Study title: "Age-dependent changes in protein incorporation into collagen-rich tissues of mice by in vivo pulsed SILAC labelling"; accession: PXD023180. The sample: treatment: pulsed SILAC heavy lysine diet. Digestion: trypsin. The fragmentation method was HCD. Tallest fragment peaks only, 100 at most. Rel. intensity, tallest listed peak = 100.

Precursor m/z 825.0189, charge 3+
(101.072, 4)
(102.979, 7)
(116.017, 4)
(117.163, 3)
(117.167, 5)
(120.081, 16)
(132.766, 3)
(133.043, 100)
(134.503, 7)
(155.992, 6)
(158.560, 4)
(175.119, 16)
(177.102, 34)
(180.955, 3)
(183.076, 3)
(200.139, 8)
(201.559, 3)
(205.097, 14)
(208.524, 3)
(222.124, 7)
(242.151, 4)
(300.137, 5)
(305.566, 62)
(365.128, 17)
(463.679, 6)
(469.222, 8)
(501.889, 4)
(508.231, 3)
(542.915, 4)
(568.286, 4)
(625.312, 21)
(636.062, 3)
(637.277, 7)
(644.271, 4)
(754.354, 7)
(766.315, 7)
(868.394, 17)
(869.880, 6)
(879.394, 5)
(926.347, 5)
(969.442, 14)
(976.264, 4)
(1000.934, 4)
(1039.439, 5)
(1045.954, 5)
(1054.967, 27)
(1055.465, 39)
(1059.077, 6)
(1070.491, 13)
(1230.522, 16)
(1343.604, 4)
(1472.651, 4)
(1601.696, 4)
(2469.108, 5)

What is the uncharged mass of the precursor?
By the relation M = (m/z − 1.00728) × 3, M is 2472.035 Da.

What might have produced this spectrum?
GFC[Carbamidomethyl]PMAAHEEIC[Carbamidomethyl]TTNEGVMYR
P(correct): 0.99

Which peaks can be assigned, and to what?
133.04 -> Imm-C(cam); 1055.47 -> y18(2+) iso1; 177.10 -> a2; 1054.97 -> y18(2+); 625.31 -> y5; 868.39 -> y7; 365.13 -> b3; 175.12 -> y1; 1230.52 -> y10; 120.08 -> Imm-F; 205.10 -> b2; 969.44 -> y8; 1070.49 -> y9; 469.22 -> y3; 754.35 -> y6; 637.28 -> internal PMAAHE; 869.88 -> y14(2+); 300.14 -> internal PMA; 1045.95 -> y18-H2O(2+); 1343.60 -> y11; 1472.65 -> y12; 1601.70 -> y13; 568.29 -> y4; 508.23 -> internal PMAAH